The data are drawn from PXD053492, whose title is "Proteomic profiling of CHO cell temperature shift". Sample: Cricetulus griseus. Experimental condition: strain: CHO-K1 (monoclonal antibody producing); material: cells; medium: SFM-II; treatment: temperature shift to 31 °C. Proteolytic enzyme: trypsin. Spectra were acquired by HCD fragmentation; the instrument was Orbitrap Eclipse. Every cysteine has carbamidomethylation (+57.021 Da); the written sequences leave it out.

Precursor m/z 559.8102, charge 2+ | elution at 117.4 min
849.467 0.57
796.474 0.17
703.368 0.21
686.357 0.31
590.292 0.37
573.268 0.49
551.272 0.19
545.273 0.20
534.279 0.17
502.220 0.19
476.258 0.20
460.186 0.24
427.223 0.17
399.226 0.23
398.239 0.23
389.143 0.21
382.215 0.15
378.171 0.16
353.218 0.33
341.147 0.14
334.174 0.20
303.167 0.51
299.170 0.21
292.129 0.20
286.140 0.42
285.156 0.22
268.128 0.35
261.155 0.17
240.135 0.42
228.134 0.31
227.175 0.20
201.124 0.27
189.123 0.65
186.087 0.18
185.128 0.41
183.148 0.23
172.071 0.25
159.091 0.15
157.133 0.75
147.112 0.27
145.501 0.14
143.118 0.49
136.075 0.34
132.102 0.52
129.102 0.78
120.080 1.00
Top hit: ALNAGYILNGL
Estimated probability: 99%
PTMs: none | Theoretical neutral mass: 1117.6132 Da | Error: -6.5 ppm | Intensity explained: 39% | Bonds covered: 6 of 10 | Protein match: Coatomer subunit gamma (Copg1, G3HID3) | Residues: 541-551 | Observed mass: 1117.606 Da | Order not shown by the fragments: A1-L2, A4-Y6
Peak identities:
132.102 → y1
136.075 → Imm-Y
157.133 → a2
185.128 → b2
189.123 → y2
285.156 → y3-H2O
286.140 → y3-NH3
292.129 → internal AGY
299.170 → b3
303.167 → y3
334.174 → internal GYI
398.239 → y4-H2O
399.226 → y4-NH3
573.268 → b6-NH3
590.292 → b6